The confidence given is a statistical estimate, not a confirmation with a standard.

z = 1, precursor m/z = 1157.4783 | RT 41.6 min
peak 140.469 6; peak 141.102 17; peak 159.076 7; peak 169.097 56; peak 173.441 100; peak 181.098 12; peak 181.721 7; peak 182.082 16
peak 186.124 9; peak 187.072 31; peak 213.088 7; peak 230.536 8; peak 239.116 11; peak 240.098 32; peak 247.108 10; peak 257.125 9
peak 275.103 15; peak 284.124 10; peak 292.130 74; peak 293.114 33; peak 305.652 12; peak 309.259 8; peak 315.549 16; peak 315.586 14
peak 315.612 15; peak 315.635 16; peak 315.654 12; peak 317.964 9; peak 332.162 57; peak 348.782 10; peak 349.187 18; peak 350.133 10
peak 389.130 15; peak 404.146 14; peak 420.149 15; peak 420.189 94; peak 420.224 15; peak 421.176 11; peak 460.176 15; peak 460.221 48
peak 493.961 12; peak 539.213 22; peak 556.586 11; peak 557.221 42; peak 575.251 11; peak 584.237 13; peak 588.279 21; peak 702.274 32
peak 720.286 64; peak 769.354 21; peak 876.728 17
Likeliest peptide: GESDPAYQQY
Reliability: 99%
PTMs: none | Elemental formula: C50H68N12O20 | Matched intensity: 48% | Bond coverage: 5 of 9 | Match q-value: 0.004
Fragment ions:
peak 140.469 6 [none]; peak 141.102 17 [none]; peak 159.076 7 [a2]; peak 169.097 56 [none]; peak 173.441 100 [none]; peak 181.098 12 [none]; peak 181.721 7 [none]; peak 182.082 16 [y1]
peak 186.124 9 [none]; peak 187.072 31 [b2]; peak 213.088 7 [none]; peak 230.536 8 [none]; peak 239.116 11 [none]; peak 240.098 32 [none]; peak 247.108 10 [none]; peak 257.125 9 [none]
peak 275.103 15 [none]; peak 284.124 10 [DPA internal]; peak 292.130 74 [y2-18]; peak 293.114 33 [none]; peak 305.652 12 [none]; peak 309.259 8 [none]; peak 315.549 16 [none]; peak 315.586 14 [none]
peak 315.612 15 [none]; peak 315.635 16 [none]; peak 315.654 12 [none]; peak 317.964 9 [none]; peak 332.162 57 [PAY internal]; peak 348.782 10 [none]; peak 349.187 18 [none]; peak 350.133 10 [none]
peak 389.130 15 [b4]; peak 404.146 14 [none]; peak 420.149 15 [none]; peak 420.189 94 [y3-18]; peak 420.224 15 [none]; peak 421.176 11 [none]; peak 460.176 15 [none]; peak 460.221 48 [PAYQ internal]
peak 493.961 12 [none]; peak 539.213 22 [b6-18]; peak 556.586 11 [none]; peak 557.221 42 [b6]; peak 575.251 11 [none]; peak 584.237 13 [none]; peak 588.279 21 [PAYQQ internal]; peak 702.274 32 [b7-18]
peak 720.286 64 [b7]; peak 769.354 21 [y6]; peak 876.728 17 [none]

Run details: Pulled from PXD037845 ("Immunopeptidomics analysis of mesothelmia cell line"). The sample material stems from Homo sapiens. Note that the peptides were measured with no protease digestion. Acquisition instrument: Orbitrap Fusion.